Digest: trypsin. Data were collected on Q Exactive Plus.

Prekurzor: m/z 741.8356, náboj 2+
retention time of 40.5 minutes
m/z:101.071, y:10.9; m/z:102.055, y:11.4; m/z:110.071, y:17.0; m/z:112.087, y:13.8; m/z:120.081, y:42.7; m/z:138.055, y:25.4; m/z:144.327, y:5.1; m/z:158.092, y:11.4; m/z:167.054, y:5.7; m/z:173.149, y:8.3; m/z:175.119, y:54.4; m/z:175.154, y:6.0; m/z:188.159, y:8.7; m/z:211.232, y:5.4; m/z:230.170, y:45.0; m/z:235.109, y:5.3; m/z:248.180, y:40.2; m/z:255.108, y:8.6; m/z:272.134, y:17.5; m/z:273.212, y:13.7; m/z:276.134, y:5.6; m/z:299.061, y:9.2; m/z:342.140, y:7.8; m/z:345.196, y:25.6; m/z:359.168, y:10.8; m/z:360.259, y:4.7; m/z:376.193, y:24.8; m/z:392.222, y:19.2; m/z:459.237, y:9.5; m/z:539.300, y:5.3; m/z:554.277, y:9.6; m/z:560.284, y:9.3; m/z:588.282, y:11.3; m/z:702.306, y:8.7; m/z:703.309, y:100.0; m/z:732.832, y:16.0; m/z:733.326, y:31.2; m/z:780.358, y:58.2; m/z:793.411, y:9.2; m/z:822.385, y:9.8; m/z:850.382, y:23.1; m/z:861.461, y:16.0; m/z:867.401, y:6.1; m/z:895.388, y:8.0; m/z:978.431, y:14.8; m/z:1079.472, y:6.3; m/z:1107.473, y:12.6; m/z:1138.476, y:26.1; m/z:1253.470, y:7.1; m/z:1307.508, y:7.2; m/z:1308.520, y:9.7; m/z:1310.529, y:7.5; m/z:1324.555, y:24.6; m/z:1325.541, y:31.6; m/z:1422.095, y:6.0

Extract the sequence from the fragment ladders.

The precursor at m/z 741.8356 with charge 2+ has a neutral mass of 1481.657 Da.

The y ions, taken from the C-terminus, build up from water plus a proton (19.018):
y1 175.119: +156.101 = R
y3 376.193: +201.074 = maybe N + S; order not shown
y? 780.358: +404.165 = an open gap
y? 895.388: +115.030 = D
y? 1138.476: +243.088 = maybe D + Q, or E + N, or G + W; order not shown
Subtracting the last y ion from MH+: 344.19 = D with the terminal +229.16

For the b series, read from the N-terminus and start from a proton (1.007):
b1 345.196: +344.189 = D with the terminal +229.16
b2 459.237: +114.041 = N
b3 588.282: +129.045 = E
b4 703.309: +115.027 = D
b5 850.382: +147.073 = F
b6 978.431: +128.049 = Q
b7 1107.473: +129.042 = E
Final b -> MH+ less water: 357.18 = an open gap

That gives (+229.16)-DNEDFQE[201.074 Da]R; these steps do not settle the rest.

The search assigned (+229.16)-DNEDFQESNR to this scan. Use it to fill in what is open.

201.074 = SN (calculated 201.075)
Its calculated mass is 1481.659 Da, and the precursor gives 1481.657.

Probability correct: 99%
Ion assignments: 703.309 is b4+, 780.358 is y6+, 175.119 is y1+, 230.170 is intact tag, 120.081 is F immonium, 733.326 is precursor-NH3++, 1138.476 is y9+, 345.196 is b1+, 376.193 is y3+, 850.382 is b5+, 272.134 is y2-NH3+, 732.832 is precursor-H2O++, 978.431 is b6+, 112.087 is R-NH3 immonium, 1107.473 is b7+, 158.092 is y1-NH3+, 102.055 is E immonium, 588.282 is b3+, 101.071 is Q immonium, 359.168 is y3-NH3+, 822.385 is a5+, 459.237 is b2+, 560.284 is a3+, 895.388 is y7+, 276.134 is int FQ